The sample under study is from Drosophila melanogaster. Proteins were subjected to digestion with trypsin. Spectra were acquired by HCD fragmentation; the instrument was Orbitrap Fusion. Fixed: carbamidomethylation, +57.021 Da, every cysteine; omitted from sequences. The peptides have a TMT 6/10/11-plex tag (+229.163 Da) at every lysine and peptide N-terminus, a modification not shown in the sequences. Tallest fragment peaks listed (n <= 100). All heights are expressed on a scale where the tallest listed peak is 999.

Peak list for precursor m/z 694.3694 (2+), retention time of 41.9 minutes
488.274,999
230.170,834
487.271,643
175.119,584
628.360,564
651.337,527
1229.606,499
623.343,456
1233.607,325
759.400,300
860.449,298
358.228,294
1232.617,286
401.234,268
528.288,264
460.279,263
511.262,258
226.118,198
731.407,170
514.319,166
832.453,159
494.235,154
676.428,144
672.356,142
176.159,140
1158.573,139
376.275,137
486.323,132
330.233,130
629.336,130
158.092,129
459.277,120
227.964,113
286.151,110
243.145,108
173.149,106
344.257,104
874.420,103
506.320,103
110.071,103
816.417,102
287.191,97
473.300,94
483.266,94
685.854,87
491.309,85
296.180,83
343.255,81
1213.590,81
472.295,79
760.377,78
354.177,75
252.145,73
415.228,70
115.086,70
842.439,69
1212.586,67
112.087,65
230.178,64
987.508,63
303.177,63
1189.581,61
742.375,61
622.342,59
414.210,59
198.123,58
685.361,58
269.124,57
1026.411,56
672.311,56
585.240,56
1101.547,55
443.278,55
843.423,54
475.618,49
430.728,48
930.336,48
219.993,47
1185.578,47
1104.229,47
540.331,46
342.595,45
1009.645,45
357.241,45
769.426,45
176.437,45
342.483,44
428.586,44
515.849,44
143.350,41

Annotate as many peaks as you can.
175.119 y1, 303.177 y2, 528.288 y4, 629.336 y5, 760.377 y6, 874.420 y7, 987.508 y8, 1101.547 y9, 287.191 b1, 401.234 b2, 514.319 b3, 628.360 b4, 759.400 b5, 860.449 b6, 158.092 y1-NH3, 286.151 y2-NH3, 414.210 y3-NH3, 511.262 y4-NH3, 742.375 b5-NH3, 842.439 b6-H2O, 843.423 b6-NH3, 486.323 a3, 731.407 a5, 832.453 a6, 685.361 p-H2O++, 685.854 p-NH3++, 354.177 internal-PQQ, 112.087 imm(R-NH3), 230.170 cleaved tag

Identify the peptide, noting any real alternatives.
GNLNMTPQQR
Confidence: 0.99